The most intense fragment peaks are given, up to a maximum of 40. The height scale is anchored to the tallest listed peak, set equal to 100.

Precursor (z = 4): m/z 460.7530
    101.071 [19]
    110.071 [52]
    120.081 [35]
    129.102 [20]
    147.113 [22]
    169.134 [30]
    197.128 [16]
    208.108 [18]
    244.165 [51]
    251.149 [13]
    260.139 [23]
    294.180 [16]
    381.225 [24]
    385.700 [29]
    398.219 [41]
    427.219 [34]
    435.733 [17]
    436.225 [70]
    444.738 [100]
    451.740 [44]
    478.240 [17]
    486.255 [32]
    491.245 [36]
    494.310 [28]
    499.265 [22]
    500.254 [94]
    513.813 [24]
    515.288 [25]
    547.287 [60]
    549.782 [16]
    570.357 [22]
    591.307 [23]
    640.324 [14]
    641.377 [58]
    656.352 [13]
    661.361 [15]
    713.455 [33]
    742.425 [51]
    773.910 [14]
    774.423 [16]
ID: PPVPGAHNTQVTFLHPK
Confidence: 0.99
Also possible: none in contention
Modifications: none
Formula: C85H130N24O22
Monoisotopic mass: 1838.9792 Da
Mass error: +2.0 ppm
Share of listed intensity explained: 65%
Protein match: Methylmalonyl-CoA epimerase (Amuc_0200, B2UM95)
Location: 104-120
Specificity: one end was not made by the enzyme
Peak assignments: 147.113 (y1 +K), 244.165 (y2 +P), 381.225 (y3 +H), 494.310 (y4 +L), 641.377 (y5 +F), 742.425 (y6 +T), 661.361 (y11^2), 773.910 (y14^2 +PGA), 294.180 (b3 +PPV), 656.352 (b7), 385.700 (b8^2 +N), 436.225 (b9^2 +T), 500.254 (b10^2 +Q), 549.782 (b11^2 +V), 129.102 (y1-H2O), 427.219 (b9-H2O^2), 491.245 (b10-H2O^2), 591.307 (b12-H2O^2), 169.134 (internal-PV-CO), 197.128 (internal-PV), 251.149 (internal-LH), 398.219 (internal-FLH), 499.265 (internal-TFLH), 101.071 (immonium Q), 110.071 (immonium H), 120.081 (immonium F)

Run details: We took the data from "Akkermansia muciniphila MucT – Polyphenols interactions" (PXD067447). The sample was obtained from Akkermansia muciniphila ATCC BAA-835. Experimental condition: strain: MucT (ATCC BAA-835); material: cells; medium: basal medium; treatment: vehicle control; time: 21 h. Digested with trypsin. Acquisition details: instrument Orbitrap Exploris 480, fragmentation HCD.